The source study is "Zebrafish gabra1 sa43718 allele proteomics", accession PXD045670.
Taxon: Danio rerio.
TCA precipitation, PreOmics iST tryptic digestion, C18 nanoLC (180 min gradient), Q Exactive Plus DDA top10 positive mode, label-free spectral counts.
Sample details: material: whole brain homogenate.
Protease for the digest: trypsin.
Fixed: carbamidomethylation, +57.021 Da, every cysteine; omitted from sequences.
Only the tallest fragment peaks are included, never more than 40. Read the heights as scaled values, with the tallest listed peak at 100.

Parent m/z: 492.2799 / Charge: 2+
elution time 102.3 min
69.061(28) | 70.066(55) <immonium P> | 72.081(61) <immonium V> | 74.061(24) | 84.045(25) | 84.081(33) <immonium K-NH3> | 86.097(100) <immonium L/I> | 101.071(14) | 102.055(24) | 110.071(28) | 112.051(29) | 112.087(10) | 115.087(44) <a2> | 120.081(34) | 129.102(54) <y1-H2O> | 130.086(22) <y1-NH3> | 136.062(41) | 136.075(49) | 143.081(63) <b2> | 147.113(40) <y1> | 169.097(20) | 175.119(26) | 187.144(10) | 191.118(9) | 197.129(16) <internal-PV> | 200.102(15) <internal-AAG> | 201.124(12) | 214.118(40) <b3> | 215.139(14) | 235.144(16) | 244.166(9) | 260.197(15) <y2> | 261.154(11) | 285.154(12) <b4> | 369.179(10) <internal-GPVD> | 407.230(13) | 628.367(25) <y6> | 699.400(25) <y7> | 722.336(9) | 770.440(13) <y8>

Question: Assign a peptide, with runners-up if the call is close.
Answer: AAAAAGPVDIK
ID confidence: firm

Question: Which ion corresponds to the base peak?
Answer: The ion observed at m/z 86.097 is immonium L/I. It represents the immonium ion of leucine or isoleucine.

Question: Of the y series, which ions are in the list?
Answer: y1, y2, y6, y7 and y8.